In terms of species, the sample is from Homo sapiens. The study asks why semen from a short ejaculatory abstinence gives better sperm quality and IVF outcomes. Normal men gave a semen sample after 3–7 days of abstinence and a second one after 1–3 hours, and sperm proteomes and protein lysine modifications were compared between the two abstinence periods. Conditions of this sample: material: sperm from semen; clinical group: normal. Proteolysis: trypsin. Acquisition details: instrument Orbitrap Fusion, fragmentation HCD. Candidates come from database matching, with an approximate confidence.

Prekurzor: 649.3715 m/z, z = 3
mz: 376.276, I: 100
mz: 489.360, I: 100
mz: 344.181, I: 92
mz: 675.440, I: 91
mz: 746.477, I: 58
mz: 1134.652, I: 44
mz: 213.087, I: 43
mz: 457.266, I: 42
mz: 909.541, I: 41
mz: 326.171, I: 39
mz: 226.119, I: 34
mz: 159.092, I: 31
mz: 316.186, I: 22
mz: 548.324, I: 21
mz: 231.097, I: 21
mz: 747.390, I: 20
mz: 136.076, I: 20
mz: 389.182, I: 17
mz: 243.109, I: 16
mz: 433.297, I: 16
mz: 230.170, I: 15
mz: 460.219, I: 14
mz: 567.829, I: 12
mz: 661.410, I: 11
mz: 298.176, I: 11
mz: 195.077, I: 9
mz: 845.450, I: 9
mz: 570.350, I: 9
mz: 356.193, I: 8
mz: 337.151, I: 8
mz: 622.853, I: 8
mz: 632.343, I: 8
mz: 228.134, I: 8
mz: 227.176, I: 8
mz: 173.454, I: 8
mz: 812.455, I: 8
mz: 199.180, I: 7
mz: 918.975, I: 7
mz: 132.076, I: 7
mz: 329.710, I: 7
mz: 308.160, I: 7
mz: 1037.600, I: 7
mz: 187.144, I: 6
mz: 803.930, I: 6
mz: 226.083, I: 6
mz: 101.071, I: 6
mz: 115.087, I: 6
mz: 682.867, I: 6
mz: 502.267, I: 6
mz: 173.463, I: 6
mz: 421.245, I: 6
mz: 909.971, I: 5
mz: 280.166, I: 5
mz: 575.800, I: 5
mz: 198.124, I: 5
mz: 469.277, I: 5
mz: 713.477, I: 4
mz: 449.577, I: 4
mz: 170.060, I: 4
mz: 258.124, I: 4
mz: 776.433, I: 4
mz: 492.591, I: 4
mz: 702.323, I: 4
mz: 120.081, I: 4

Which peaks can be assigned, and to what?
376.276,y1
489.360,y2
675.440,y3
746.477,y4
909.541,y5
1037.600,y6
1134.652,y7
567.829,y7²⁺
231.097,b2
344.181,b3
457.266,b4
570.350,b5
812.455,b7
329.710,y3-NH3²⁺
213.087,b2-H2O
326.171,b3-H2O
316.186,a3
198.124,QP-CO internal
199.180,LL-CO internal
226.119,QP internal
227.176,LL internal
228.134,IN internal
243.109,NQ internal
258.124,AW internal
356.193,INQ internal
389.182,PQY internal
460.219,PQYA internal
469.277,LINQ internal
101.071,Q immonium
136.076,Y immonium
159.092,W immonium
230.170,intact tag

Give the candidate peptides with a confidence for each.
(+42.01)-STLLINQPQYAWLK(+229.16) (99%)

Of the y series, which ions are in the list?
y1, y2, y3, y4, y5, y6 and y7.

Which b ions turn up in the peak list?
b2, b3, b4, b5 and b7.